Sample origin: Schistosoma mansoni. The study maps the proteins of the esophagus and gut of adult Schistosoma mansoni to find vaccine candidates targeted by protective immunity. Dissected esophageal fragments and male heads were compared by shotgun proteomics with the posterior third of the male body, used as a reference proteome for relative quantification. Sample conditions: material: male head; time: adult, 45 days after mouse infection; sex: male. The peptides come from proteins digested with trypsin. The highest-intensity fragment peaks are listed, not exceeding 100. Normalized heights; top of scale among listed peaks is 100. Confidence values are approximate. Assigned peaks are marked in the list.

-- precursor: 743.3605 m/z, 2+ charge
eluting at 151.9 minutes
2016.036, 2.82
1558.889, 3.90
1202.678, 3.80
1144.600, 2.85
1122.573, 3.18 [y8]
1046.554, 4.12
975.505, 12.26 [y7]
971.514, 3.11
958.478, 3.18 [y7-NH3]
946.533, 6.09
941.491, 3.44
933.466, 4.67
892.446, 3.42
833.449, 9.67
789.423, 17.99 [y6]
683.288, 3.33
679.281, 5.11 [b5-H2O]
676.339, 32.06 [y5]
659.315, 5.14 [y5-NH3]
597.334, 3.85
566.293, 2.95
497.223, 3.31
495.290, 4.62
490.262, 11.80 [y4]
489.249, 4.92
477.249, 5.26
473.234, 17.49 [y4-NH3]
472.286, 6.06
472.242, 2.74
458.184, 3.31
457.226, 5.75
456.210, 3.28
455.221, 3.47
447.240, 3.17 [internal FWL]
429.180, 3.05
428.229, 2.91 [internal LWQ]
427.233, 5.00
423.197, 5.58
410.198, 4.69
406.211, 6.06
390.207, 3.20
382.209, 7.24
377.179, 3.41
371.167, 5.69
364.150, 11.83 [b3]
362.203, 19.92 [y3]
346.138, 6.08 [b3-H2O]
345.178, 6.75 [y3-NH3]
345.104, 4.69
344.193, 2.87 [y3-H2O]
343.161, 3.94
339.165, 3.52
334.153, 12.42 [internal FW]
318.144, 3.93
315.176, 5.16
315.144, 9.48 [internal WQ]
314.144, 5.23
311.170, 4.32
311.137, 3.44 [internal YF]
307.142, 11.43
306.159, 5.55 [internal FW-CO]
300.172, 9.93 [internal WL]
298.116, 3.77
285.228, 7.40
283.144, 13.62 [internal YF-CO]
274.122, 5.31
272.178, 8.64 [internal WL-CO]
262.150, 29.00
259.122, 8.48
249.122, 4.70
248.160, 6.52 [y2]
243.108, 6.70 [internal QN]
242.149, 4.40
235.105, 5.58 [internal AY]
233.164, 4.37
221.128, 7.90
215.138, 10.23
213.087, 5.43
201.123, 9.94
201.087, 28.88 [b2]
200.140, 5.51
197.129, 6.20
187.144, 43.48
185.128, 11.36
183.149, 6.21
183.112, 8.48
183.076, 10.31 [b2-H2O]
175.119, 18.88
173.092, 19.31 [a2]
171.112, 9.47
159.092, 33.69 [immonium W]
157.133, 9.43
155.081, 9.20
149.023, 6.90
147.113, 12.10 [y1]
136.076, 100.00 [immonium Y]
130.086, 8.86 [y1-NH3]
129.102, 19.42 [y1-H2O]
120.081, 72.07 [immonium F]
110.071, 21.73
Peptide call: EAYFWLWQNTK (secure)
Modifications: none
Elemental formula: C73H96N16O18
Calculated monoisotopic mass: 1484.7089 Da
Share of listed intensity explained: 55%
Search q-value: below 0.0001
Order not shown by the fragments: E1-A2